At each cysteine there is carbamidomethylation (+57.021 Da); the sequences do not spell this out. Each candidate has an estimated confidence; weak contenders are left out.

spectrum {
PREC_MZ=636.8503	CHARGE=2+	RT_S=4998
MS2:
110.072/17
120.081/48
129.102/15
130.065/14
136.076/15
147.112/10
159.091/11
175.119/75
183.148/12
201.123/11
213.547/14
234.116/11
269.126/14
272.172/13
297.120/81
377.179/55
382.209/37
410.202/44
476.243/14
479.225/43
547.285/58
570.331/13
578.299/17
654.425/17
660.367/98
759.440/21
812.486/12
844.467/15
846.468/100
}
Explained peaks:
  175.119 y1+
  377.179 y3+
  476.243 y4+
  547.285 y5+
  660.367 y6+
  759.440 y7+
  846.468 y8+
  297.120 b3-NH3+
  410.202 b4-NH3+
  201.123 int LS
Plausible peptides:
1. QNALSVIAVSDR (high)
Mods: none
Molecular formula: C53H93N17O19
Calculated monoisotopic mass: 1271.6834 Da
Mass error: +2.1 ppm
Cleavages seen: 7 of 11
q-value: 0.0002
Precursor neutral mass: 1271.686 Da
Stretches of unproven order: Q1-L4, S10-D11

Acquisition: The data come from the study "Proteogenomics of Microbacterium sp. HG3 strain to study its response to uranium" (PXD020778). The origin of the sample is Microbacterium sp. Sample details: strain: HG3. Protease for the digest: trypsin. The data come from Q Exactive HF.